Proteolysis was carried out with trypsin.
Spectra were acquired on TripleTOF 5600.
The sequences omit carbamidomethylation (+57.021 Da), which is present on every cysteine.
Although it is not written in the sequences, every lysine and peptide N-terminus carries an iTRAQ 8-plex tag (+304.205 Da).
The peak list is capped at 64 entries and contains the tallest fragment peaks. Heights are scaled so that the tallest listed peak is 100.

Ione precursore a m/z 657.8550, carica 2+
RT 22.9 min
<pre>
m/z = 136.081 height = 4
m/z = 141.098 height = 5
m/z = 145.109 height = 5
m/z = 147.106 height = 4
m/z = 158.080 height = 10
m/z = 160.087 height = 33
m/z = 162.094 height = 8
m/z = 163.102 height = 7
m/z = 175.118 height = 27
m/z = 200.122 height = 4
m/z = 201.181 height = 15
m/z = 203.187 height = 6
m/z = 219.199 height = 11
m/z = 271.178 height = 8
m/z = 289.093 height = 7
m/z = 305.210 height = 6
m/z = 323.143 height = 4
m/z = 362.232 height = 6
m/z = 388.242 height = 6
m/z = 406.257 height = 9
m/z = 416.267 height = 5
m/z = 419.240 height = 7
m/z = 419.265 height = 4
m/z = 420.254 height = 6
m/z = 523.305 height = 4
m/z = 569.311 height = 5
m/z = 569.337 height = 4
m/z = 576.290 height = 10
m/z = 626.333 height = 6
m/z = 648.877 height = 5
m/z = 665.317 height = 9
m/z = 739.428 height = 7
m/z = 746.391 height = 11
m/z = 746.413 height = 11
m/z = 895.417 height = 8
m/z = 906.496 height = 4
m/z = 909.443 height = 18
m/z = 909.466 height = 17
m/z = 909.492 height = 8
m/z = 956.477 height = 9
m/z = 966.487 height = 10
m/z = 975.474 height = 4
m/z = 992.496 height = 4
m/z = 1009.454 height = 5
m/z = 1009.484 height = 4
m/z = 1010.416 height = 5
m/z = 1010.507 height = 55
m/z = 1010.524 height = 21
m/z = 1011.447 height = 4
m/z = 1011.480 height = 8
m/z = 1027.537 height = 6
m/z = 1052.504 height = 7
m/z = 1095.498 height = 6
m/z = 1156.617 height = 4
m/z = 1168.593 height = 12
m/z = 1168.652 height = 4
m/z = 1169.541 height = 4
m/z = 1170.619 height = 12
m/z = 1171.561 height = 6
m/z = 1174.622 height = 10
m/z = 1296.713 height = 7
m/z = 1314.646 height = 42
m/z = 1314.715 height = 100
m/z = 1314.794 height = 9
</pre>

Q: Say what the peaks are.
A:
| m/z | ion |
|---|---|
| 175.12 | y1 |
| 416.27 | y4 |
| 576.29 | y5 |
| 746.39 | y7 |
| 909.47 | y8 |
| 406.26 | b1 |
| 626.33 | b3 |
| 739.43 | b4 |
| 956.48 | b6 |
| 1027.54 | b7 |
| 271.18 | y2-NH3 |
| 200.12 | y4-NH3 2+ |
| 1314.72 | precursor |
| 305.21 | whole tag |

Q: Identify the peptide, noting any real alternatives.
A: TYGICGAIR
P(correct): 99%
Next best: none in contention

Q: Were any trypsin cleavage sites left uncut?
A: The peptide contains none.

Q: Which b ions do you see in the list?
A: b1, b3, b4, b6 and b7.

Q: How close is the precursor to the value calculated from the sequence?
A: That is an error of -8.7 ppm, since the calculated m/z is 657.8607.